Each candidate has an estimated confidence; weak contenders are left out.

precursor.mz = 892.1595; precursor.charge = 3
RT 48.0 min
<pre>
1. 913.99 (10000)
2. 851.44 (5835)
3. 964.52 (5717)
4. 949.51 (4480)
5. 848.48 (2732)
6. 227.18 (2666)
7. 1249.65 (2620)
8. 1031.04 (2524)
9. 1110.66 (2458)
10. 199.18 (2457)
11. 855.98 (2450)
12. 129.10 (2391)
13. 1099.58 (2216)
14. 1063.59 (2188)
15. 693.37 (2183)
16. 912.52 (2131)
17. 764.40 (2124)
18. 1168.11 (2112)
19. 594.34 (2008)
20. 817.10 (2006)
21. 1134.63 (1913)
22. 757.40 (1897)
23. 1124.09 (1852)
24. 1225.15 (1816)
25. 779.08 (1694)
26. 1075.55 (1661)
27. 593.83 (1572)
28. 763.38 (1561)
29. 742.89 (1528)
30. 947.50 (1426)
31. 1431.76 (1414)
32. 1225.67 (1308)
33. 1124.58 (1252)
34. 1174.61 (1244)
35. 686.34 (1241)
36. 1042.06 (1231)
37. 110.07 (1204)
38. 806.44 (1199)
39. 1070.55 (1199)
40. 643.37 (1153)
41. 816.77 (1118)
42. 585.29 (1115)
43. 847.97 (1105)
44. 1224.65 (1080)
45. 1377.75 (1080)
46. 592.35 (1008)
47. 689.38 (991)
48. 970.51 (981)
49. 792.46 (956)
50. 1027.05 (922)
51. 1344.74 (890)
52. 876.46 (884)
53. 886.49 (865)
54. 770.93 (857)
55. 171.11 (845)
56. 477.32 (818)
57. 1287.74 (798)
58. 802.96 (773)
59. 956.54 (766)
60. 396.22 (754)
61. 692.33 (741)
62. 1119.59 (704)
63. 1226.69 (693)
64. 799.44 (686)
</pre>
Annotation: 693.37 y5, 764.40 y6, 851.44 y7, 964.52 y8, 1063.59 y9, 1134.63 y10, 1249.65 y11, 1377.75 y12, 689.38 y12++, 802.96 y14++, 1042.06 y18++, 1099.58 y19++, 1168.11 y20++, 779.08 y20+++, 1224.65 y21++, 816.77 y21+++, 227.18 b2, 477.32 b4, 792.46 b7, 1070.55 b9, 770.93 b13++, 806.44 b14++, 855.98 b15++, 912.52 b16++, 947.50 y8-NH3, 199.18 a2, 171.11 internal AV, 110.07 immonium H, 817.10 y21+++ 13C, 1225.15 y21++ 13C
Call: LIIHDSIYDKVKDAVISAYNQLR - confident
Modifications: none | Formula: C121H196N32O36 | Calculated monoisotopic mass: 2673.4490 Da | Matched intensity: 50% | Bonds covered: 14 of 22 | Protein: aldehyde dehydrogenase (NAD(+)) (Celly_1128, F0RFK8) | Location: 309-331 | Organism: Cellulophaga lytica | Order not shown by the fragments: S6-I7, Y8-D9, K10-V11, Y19-R23

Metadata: Organisms in this study: Cellulophaga lytica and Pseudosulfitobacter pseudonitzschiae. Sample details: material: cells from agar colonies; medium: RMAR agar (1.2% agar). The sample was digested using trypsin. Spectra were acquired by HCD fragmentation; the instrument was Orbitrap Exploris 480.